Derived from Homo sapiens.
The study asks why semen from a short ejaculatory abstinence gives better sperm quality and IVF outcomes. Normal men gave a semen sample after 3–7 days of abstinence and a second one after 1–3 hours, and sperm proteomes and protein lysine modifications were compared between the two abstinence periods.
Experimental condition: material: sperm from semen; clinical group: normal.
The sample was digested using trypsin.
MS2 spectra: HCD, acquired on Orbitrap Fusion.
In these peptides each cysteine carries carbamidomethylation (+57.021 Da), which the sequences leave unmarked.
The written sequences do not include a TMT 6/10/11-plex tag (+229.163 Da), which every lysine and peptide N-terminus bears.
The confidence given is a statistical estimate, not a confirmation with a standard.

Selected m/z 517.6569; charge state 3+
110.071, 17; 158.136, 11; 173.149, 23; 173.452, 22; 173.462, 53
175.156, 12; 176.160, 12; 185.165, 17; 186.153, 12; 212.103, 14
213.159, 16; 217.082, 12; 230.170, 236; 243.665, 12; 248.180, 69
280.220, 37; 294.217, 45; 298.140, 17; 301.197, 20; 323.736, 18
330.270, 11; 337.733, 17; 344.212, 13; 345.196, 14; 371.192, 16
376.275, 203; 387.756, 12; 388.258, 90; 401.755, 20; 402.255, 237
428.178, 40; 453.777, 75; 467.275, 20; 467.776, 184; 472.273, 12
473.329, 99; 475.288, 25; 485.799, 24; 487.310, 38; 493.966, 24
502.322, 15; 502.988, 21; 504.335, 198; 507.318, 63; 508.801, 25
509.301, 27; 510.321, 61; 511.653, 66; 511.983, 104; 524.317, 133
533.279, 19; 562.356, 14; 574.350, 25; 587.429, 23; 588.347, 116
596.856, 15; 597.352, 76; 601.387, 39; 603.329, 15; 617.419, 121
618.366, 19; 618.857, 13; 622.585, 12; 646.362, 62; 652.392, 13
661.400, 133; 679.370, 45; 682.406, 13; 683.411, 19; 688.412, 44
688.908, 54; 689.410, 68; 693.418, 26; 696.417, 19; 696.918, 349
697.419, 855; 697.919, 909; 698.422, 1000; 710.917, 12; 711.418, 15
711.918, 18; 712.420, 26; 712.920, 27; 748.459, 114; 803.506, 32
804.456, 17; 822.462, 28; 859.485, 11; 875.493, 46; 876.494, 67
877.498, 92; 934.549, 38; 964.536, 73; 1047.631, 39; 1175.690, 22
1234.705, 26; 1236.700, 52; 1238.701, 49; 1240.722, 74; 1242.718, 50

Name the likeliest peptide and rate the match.
KSEMLQK
Estimated probability: 99%

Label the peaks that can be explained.
402.255 [b3(2+)]; 230.170 [whole tag]; 376.275 [y1]; 504.335 [y2]; 467.776 [b4(2+)]; 524.317 [b5(2+)]; 617.419 [y3]; 588.347 [b6(2+)]; 748.459 [y4]; 511.983 [precursor-NH3(3+)]; 877.498 [y5]; 964.536 [y6]; 511.653 [precursor-H2O(3+)]; 294.217 [b1(2+)]; 1047.631 [b5]; 934.549 [b4]; 487.310 [y2-NH3]; 803.506 [b3]; 587.429 [b1]; 1175.690 [b6]; 337.733 [b2(2+)]; 859.485 [y5-H2O]